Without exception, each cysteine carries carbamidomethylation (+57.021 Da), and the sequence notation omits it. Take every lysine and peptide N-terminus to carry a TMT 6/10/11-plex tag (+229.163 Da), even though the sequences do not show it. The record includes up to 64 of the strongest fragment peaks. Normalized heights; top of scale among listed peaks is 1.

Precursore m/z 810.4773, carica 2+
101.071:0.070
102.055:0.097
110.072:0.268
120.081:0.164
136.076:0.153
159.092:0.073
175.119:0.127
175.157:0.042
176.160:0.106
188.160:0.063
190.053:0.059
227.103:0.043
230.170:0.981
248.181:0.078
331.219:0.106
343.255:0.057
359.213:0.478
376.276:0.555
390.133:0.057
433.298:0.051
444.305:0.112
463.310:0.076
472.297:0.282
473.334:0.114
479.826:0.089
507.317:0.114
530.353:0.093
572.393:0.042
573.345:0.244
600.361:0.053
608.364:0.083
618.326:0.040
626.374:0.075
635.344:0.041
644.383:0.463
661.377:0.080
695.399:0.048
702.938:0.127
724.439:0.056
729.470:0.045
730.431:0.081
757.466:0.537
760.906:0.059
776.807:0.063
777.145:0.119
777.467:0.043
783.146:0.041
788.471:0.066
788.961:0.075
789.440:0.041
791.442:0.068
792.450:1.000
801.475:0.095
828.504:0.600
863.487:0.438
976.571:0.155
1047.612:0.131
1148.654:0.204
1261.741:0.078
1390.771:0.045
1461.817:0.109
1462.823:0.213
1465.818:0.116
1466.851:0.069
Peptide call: EITALAPSTMK (99%)
Mods: only the fixed ones | Mass error: +1.9 ppm | Backbone bonds with an ion: 10 of 10 | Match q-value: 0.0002 | Precursor neutral mass: 1618.940 Da | Residues the ladder does not order: none
Assigned peaks: {"376.276": "y1", "507.317": "y2", "608.364": "y3", "695.399": "y4", "792.450": "y5", "863.487": "y6", "976.571": "y7", "1047.612": "y8", "1148.654": "y9", "1261.741": "y10", "359.213": "b1", "472.297": "b2", "573.345": "b3", "644.383": "b4", "757.466": "b5", "828.504": "b6", "626.374": "b4-H2O", "331.219": "a1", "444.305": "a2", "729.470": "a5", "801.475": "p-H2O++", "102.055": "Imm-E", "230.170": "tag ion"}

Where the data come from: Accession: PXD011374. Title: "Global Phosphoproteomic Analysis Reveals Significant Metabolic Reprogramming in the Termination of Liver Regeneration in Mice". Sample origin: Mus musculus. The study maps protein phosphorylation in mouse liver at day 5 after partial hepatectomy, the termination phase of liver regeneration. It compares this with control liver. Samples were TMT-labelled and pooled, fractionated by high-pH reverse-phase chromatography, and phosphopeptides were enriched before LC-MS/MS. Conditions of this sample: material: liver; extract: phosphopeptides (IMAC enrichment). Cleaved with trypsin. The mass spectrometer used was Q Exactive Plus, with HCD as the fragmentation method.